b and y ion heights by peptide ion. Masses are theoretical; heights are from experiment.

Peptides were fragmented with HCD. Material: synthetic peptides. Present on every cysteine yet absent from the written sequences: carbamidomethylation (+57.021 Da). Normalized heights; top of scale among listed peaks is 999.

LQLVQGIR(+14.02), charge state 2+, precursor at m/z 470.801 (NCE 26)
[189.135:40] = y1 | [242.150:609] = b2 | [293.687:10] = y5++ | [350.229:10] = y6++ | [355.234:170] = b3
[359.240:120] = y3 | [414.259:40] = y7++ | [454.302:30] = b4 | [487.299:270] = y4 | [586.367:370] = y5
[699.451:999] = y6 | [827.510:40] = y7

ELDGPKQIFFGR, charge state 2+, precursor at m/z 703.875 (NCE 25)
[175.119:30] = y1 | [232.140:50] = y2 | [243.134:30] = b2 | [358.161:30] = b3 | [379.209:60] = y3
[415.182:10] = b4 | [448.261:20] = y7++ | [496.787:60] = y8++ | [525.298:999] = y9++ | [526.277:140] = y4
[582.812:340] = y10++ | [639.361:280] = y5 | [767.420:120] = y6 | [881.473:40] = b8 | [895.515:30] = y7
[992.568:70] = y8 | [1028.541:20] = b9 | [1049.589:60] = y9 | [1164.616:60] = y10 | [1175.609:20] = b10

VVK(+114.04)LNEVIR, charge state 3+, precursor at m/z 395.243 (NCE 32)
[175.119:849] = y1 | [199.144:240] = b2 | [221.145:50] = b3++ | [288.203:999] = y2 | [387.271:829] = y3
[441.282:120] = b3 | [516.314:629] = y4 | [554.366:60] = b4 | [630.357:869] = y5 | [743.441:729] = y6
[985.579:60] = y7

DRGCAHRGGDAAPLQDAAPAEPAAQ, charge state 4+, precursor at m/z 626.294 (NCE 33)
[147.076:380] = y1 | [218.114:160] = y2 | [289.151:20] = y3 | [385.169:10] = b11+++ | [386.203:270] = y4
[408.848:30] = b12+++ | [441.199:60] = b13+++ | [478.893:10] = b14+++ | [515.246:20] = y5 | [521.580:30] = b15+++
[541.731:120] = b10++ | [559.922:210] = b16+++ | [577.249:80] = b11++ | [583.601:30] = b17+++ | [607.280:30] = b18+++
[612.768:999] = b12++ | [661.294:30] = b13++ | [683.336:130] = y7 | [717.836:350] = b14++ | [754.373:30] = y8
[781.866:80] = b15++ | [839.379:270] = b16++ | [874.898:90] = b17++ | [910.406:250] = b8 | [994.461:20] = b20++
[1058.983:60] = b21++

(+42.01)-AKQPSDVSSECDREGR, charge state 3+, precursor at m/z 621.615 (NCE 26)
[232.140:20] = y2 | [242.150:100] = b2 | [259.146:20] = y4++ | [370.208:120] = b3 | [517.284:10] = y4
[548.228:30] = y9++ | [597.762:70] = y10++ | [616.267:90] = b11++ | [655.276:10] = y11++ | [669.320:10] = b6
[698.792:30] = y12++ | [747.318:999] = y13++ | [811.347:150] = y14++ | [816.352:10] = b14++

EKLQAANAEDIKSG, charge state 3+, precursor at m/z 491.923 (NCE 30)
[163.071:170] = y2 | [258.145:50] = b2 | [285.666:30] = b5++ | [291.166:799] = y3 | [321.184:30] = b6++
[360.182:40] = y7++ | [371.229:80] = b3 | [378.206:70] = b7++ | [404.250:430] = y4 | [413.725:60] = b8++
[417.204:30] = y8++ | [499.287:100] = b4 | [519.277:999] = y5 | [570.325:170] = b5 | [641.362:170] = b6
[648.320:619] = y6 | [719.357:350] = y7 | [755.405:220] = b7 | [826.442:110] = b8 | [833.400:220] = y8
[1070.511:40] = b10

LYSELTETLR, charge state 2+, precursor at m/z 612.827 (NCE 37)
[175.119:180] = y1 | [277.155:180] = b2 | [288.203:40] = y2 | [364.187:40] = b3 | [389.251:150] = y3
[493.229:10] = b4 | [518.293:110] = y4 | [619.341:380] = y5 | [732.425:340] = y6 | [861.468:170] = y7
[948.500:999] = y8 | [1111.563:130] = y9

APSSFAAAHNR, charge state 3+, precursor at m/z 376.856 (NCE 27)
[169.097:200] = b2 | [175.119:90] = y1 | [213.614:250] = y3++ | [249.133:140] = y4++ | [256.129:20] = b3
[284.651:210] = y5++ | [289.162:250] = y2 | [320.170:310] = y6++ | [393.704:410] = y7++ | [426.221:579] = y3
[437.220:360] = y8++ | [480.736:719] = y9++ | [490.230:110] = b5 | [497.258:739] = y4 | [529.262:110] = y10++
[561.267:80] = b6 | [568.295:999] = y5 | [632.304:20] = b7 | [639.332:939] = y6 | [786.401:270] = y7
[873.433:130] = y8 | [960.465:120] = y9

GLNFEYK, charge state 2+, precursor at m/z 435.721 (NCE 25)
[147.113:50] = y1 | [171.113:230] = b2 | [285.156:40] = b3 | [310.176:220] = y2 | [350.669:30] = y5++
[407.211:20] = y6++ | [439.219:70] = y3 | [586.287:210] = y4 | [700.330:999] = y5

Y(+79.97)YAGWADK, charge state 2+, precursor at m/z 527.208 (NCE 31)
[147.113:360] = y1 | [262.140:270] = y2 | [333.177:310] = y3 | [407.100:589] = b2 | [478.137:160] = b3
[519.256:110] = y4 | [535.159:120] = b4 | [576.278:290] = y5 | [647.315:999] = y6 | [721.238:40] = b5
[792.275:40] = b6 | [810.378:30] = y7

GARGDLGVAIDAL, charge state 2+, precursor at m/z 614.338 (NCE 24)
[132.102:70] = y1 | [203.139:230] = y2 | [285.167:10] = b3 | [318.166:210] = y3 | [363.698:50] = b8++
[399.217:420] = b9++ | [431.250:90] = y4 | [455.759:280] = b10++ | [457.215:30] = b5 | [502.287:130] = y5
[513.272:999] = b11++ | [548.791:440] = b12++ | [570.299:100] = b6 | [627.321:60] = b7 | [658.377:170] = y7
[726.389:500] = b8 | [797.426:579] = b9 | [910.510:370] = b10 | [1025.537:210] = b11 | [1096.575:70] = b12
[1099.611:10] = y11

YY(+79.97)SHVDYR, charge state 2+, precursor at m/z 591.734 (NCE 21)
[175.119:30] = y1 | [338.182:999] = y2 | [388.688:40] = y6++ | [407.100:170] = b2 | [453.209:140] = y3
[494.132:60] = b3 | [510.203:90] = y7++ | [552.278:90] = y4 | [631.191:80] = b4 | [689.337:70] = y5
[730.260:110] = b5 | [776.369:220] = y6 | [845.287:869] = b6 | [1008.350:20] = b7 | [1019.398:20] = y7